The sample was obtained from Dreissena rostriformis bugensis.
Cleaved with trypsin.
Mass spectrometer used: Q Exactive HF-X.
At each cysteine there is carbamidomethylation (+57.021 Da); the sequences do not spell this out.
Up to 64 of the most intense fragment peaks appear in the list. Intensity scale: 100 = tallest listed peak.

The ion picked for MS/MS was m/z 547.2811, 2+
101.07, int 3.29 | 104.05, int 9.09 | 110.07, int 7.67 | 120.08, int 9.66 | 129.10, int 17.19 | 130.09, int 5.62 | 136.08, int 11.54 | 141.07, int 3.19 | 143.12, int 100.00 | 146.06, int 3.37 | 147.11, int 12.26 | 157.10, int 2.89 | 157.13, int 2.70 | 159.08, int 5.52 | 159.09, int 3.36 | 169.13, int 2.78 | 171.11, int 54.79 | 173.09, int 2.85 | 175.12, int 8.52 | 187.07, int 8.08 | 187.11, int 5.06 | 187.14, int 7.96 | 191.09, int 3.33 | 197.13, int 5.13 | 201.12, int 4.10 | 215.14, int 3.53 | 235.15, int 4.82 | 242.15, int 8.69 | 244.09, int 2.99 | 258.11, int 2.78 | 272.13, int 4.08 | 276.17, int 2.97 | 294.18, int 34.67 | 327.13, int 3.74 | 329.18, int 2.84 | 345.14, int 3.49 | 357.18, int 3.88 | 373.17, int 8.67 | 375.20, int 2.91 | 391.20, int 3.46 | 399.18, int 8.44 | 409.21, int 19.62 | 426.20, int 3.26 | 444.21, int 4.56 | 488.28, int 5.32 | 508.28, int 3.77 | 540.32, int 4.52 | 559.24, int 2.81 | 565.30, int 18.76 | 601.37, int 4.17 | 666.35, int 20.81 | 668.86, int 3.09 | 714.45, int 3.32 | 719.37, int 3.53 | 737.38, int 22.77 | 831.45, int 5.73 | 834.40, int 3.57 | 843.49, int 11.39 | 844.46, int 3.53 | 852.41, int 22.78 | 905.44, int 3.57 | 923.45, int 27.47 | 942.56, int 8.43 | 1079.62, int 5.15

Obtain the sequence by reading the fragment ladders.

The precursor at m/z 547.2811 with charge 2+ has a neutral mass of 1092.548 Da.

y series read C-terminus first; origin at water plus a proton (19.018):
y1 147.11: +128.09 = K
y2 294.18: +147.07 = F
y3 409.21: +115.03 = D
y4 508.28: +99.07 = V
y5 565.30: +57.02 = G
y6 666.35: +101.05 = T
y7 737.38: +71.03 = A
y8 852.41: +115.03 = D
y9 923.45: +71.04 = A
The gap from the last y ion to the whole peptide (MH+) is 170.10, which corresponds to possibly A + V, or G + L/I (order not shown)

From a start of one proton (1.007), the b ions read from the N-terminal end:
b2 171.11: +170.10 = possibly A + V, or G + L/I (order not shown)
b3 242.15: +71.04 = A
b4 357.18: +115.03 = D

Sequence with mass gaps: [170.10]ADATGVDFK.

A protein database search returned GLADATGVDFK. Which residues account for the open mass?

GL accounts for the 170.10 gap (calc. 170.106).
The peptide's calculated mass is 1092.545 Da.

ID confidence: confident
Ion assignments: 147.11 y1 | 294.18 y2 | 409.21 y3 | 508.28 y4 | 565.30 y5 | 666.35 y6 | 737.38 y7 | 852.41 y8 | 923.45 y9 | 171.11 b2 | 242.15 b3 | 357.18 b4 | 129.10 y1-H2O | 130.09 y1-NH3 | 276.17 y2-H2O | 391.20 y3-H2O | 719.37 y7-H2O | 834.40 y8-H2O | 905.44 y9-H2O | 143.12 a2 | 329.18 a4 | 141.07 int. TG-H2O | 157.10 int. GV | 159.08 int. TG | 173.09 int. AT | 187.07 int. AD | 258.11 int. ADA | 272.13 int. GVD | 345.14 int. DATG | 373.17 int. TGVD | 120.08 immonium F